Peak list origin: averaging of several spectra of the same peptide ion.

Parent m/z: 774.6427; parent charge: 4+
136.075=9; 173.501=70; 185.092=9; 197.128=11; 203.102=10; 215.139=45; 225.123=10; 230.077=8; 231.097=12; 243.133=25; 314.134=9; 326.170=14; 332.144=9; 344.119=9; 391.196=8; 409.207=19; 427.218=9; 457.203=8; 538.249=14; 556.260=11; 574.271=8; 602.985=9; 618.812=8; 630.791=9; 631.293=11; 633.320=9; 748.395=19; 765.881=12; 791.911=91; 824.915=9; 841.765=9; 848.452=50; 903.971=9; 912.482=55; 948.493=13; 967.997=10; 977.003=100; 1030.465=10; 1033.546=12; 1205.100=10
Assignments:
- 748.395: y(12)++
- 791.911: y(13)++
- 848.452: y(14)++
- 912.482: y(15)++
- 977.003: y(16)++
- 1033.546: y(17)++
- 243.133: b(2)
- 574.271: b(5)
- 1030.465: b(9)
- 903.971: y(15)-NH3++
- 967.997: y(16)-H2O++
- 225.123: b(2)-H2O
- 326.170: b(3)-H2O
- 427.218: b(4)-H2O
- 556.260: b(5)-H2O
- 215.139: a(2)
- 185.092: TT-H2O internal
- 203.102: TT internal
- 230.077: DN internal
- 231.097: TE internal
- 314.134: TTE-H2O internal
- 332.144: TTE internal
- 344.119: DNN internal
- 457.203: IDNN internal
- 136.075: Imm-Y
Match: ELTTEIDNNIEQISSYKSEITELRRN (0.90)
Modified residues: none | Elemental formula: C130H215N37O50 | Theoretical neutral mass: 3094.5419 Da | Source protein: Keratin, type I cytoskeletal 10 (KRT10, P13645) | Species: Homo sapiens | Order taken from the database: E1-L2, T3-E5, I6-N9, S15-N26

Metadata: Species of origin: Homo sapiens. Which fragmentation method? HCD.